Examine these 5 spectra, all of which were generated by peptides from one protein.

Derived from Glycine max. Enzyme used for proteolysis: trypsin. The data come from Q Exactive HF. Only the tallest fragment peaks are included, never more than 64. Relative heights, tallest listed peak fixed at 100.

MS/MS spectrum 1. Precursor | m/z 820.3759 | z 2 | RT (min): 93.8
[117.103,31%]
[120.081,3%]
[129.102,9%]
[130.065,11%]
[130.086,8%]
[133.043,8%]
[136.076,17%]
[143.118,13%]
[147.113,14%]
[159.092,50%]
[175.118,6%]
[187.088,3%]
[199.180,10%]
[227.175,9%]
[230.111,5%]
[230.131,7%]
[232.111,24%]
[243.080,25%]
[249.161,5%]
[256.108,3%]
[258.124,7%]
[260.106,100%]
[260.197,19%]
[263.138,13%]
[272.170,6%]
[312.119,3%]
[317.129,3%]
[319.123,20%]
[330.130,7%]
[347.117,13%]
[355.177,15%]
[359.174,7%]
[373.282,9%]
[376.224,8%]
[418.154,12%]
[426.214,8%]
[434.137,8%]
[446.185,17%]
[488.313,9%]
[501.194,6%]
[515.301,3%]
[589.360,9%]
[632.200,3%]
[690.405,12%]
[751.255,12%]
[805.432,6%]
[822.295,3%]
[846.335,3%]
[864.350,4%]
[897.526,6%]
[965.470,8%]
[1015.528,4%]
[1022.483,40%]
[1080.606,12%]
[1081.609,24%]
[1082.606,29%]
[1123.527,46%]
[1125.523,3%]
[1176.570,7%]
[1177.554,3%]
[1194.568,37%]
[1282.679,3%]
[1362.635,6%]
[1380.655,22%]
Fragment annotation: y1 147.113 | y2 260.197 | y3 373.282 | y4 488.313 | y5 589.360 | y6 690.405 | y7 805.432 | y8 965.470 | y9 1022.483 | y10 1123.527 | y11 1194.568 | y12 1380.655 | b2 260.106 | b3 446.185 | y1-H2O 129.102 | y1-NH3 130.086 | y11-H2O 1176.570 | y11-NH3 1177.554 | y12-H2O 1362.635 | a2 232.111 | int IL-CO 199.180 | int IL 227.175 | int WA-CO 230.131 | int WA 258.124 | int C(+57.02)W-CO 319.123 | int C(+57.02)W 347.117 | int WAT 359.174 | int C(+57.02)WA 418.154 | int TGC(+57.02)D 434.137 | immonium C(cam) 133.043 | immonium W 159.092
Proposed sequence: VC(+57.02)WATGC(+57.02)DTTDILK
Reliability: 0.99

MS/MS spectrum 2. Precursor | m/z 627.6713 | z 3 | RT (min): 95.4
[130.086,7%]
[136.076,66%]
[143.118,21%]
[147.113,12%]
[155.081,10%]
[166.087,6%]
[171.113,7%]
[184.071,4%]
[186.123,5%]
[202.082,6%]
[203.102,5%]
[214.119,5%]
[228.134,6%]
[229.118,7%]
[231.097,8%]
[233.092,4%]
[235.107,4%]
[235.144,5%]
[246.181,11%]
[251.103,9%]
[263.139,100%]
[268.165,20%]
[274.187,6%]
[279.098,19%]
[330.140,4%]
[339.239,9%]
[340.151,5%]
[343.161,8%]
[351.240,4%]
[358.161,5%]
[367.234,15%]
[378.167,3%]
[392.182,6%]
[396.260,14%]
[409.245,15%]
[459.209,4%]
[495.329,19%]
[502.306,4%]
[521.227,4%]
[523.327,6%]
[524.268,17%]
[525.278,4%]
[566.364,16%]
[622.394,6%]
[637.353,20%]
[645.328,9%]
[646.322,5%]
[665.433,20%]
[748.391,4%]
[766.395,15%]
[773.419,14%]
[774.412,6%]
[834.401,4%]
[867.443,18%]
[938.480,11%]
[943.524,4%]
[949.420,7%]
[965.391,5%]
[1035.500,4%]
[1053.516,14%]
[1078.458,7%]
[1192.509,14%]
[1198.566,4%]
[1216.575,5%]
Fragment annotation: y1 147.113 | y2 246.181 | y3 409.245 | y4 524.268 | y5 637.353 | y6 766.395 | y7 867.443 | y8 938.480 | y9 1053.516 | y10 1216.575 | b2 171.113 | b4 396.260 | b6 566.364 | b7 665.433 | b9 943.524 | y1-NH3 130.086 | y6-H2O 748.391 | y9-H2O 1035.500 | y10-H2O 1198.566 | a2 143.118 | int PG 155.081 | int TE-CO 203.102 | int ID 229.118 | int TE 231.097 | int VY-CO 235.144 | int YD-CO 251.103 | int VY 263.139 | int PGL 268.165 | int YD 279.098 | int EID-H2O 340.151 | int EID 358.161 | int PGLV 367.234 | int VYD 378.167 | int IDY 392.182 | int TEID 459.209 | int EIDY 521.227 | immonium Y 136.076
Proposed sequence: AVKPGLVYDATEIDYVK
Reliability: 0.99

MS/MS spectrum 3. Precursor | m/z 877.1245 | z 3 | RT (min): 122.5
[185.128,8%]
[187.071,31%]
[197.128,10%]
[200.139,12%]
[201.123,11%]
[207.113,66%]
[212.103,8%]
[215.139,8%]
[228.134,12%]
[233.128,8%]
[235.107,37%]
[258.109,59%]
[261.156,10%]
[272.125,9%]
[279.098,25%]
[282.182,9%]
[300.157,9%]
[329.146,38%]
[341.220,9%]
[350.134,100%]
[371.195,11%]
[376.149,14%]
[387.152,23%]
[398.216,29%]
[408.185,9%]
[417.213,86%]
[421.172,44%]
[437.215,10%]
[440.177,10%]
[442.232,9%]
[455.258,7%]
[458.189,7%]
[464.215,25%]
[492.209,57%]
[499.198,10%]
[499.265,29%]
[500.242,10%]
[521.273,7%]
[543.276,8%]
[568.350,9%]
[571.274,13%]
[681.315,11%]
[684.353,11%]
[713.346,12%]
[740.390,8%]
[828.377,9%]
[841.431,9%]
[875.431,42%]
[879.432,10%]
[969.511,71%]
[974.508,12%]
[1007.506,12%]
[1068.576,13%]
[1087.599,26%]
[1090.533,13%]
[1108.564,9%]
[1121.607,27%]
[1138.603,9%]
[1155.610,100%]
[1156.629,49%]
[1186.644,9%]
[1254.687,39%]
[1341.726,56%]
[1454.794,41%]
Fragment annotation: y2 261.156 | y3 398.216 | y4 499.265 | y9 969.511 | y10 1068.576 | y11 1155.610 | y12 1254.687 | y13 1341.726 | y14 1454.794 | b2 235.107 | b3 350.134 | b4 421.172 | b5 492.209 | a2 207.113 | a5 464.215 | int AI 185.128 | int DA 187.071 | int LT-H2O 197.128 | int LS 201.123 | int LT 215.139 | int VGA 228.134 | int DAA 258.109 | int DGV 272.125 | int YD 279.098 | int IAD 300.157 | int DAAI 371.195 | int DGVD 387.152
Proposed sequence: AYDAAIADGVDILSVSVGATQLTHNK
Reliability: 0.99

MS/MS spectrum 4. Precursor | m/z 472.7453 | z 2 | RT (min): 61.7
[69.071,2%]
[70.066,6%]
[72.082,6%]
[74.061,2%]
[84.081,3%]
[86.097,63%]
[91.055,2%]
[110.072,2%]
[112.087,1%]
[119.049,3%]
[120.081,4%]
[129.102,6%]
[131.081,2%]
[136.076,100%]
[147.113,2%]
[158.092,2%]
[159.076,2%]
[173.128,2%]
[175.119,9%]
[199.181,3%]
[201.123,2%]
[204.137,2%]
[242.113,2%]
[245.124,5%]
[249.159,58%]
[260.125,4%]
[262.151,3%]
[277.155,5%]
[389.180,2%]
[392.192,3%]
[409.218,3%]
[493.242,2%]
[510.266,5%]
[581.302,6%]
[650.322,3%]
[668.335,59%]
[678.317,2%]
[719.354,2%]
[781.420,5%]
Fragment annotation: y1 175.119 | y2 262.151 | y3 409.218 | y4 510.266 | y5 581.302 | y6 668.335 | y7 781.420 | b2 277.155 | y1-NH3 158.092 | y2-NH3 245.124 | y3-NH3 392.192 | y4-NH3 493.242 | y6-H2O 650.322 | a2 249.159 | int SA-CO 131.081 | int SA 159.076 | int IS-CO 173.128 | int IS 201.123 | int SAT-H2O 242.113 | int SAT 260.125 | immonium T 74.061 | immonium L/I 86.097 | immonium R-NH3 112.087 | immonium F 120.081 | immonium Y 136.076
Proposed sequence: YISATFSR
Reliability: 0.99

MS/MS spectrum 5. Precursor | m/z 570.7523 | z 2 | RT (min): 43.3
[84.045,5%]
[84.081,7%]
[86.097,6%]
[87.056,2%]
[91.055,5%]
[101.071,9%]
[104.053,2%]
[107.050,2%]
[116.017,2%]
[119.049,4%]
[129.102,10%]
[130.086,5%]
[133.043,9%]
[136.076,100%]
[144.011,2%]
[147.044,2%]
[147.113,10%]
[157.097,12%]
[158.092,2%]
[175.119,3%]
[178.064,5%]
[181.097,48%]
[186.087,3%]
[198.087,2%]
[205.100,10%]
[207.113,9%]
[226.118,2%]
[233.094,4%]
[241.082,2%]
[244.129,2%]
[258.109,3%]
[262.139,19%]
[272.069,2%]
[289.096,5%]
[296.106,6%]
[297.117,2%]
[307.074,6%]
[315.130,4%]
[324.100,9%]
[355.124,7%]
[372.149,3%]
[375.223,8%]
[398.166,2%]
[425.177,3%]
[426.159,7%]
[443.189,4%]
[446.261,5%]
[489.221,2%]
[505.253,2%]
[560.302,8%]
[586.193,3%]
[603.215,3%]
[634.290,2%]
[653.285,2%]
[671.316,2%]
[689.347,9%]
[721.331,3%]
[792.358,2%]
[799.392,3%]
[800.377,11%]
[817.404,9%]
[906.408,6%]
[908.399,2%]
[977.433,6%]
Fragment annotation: y1 147.113 | y2 262.139 | y3 375.223 | y4 446.261 | y5 560.302 | y6 689.347 | y7 817.404 | y8 977.433 | y8 2+ 489.221 | b2 324.100 | y1-H2O 129.102 | y1-NH3 130.086 | y2-H2O 244.129 | y7-H2O 799.392 | y7-NH3 800.377 | a2 296.106 | int NA-CO 158.092 | int NA 186.087 | int QE 258.109 | int C(+57.02)Q 289.096 | int ENA-H2O 297.117 | int ENA 315.130 | int QEN 372.149 | int QENA 443.189 | immonium E-H2O 84.045 | immonium K-NH3 84.081 | immonium L/I 86.097 | immonium N 87.056 | immonium Q 101.071 | immonium C(cam) 133.043 | immonium Y 136.076
Proposed sequence: YC(+57.02)QENALDK
Reliability: 0.99

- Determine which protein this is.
  Cucumisin (LOC100793805, K7M592).

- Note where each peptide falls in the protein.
  VCWATGCDTTDILK (237-250), AYDAAIADGVDILSVSVGATQLTHNK (251-276), YCQENALDK (377-385), AVKPGLVYDATEIDYVK (585-601), YISATFSR (648-655).

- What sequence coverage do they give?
  74 of 737 residues, which is 10%.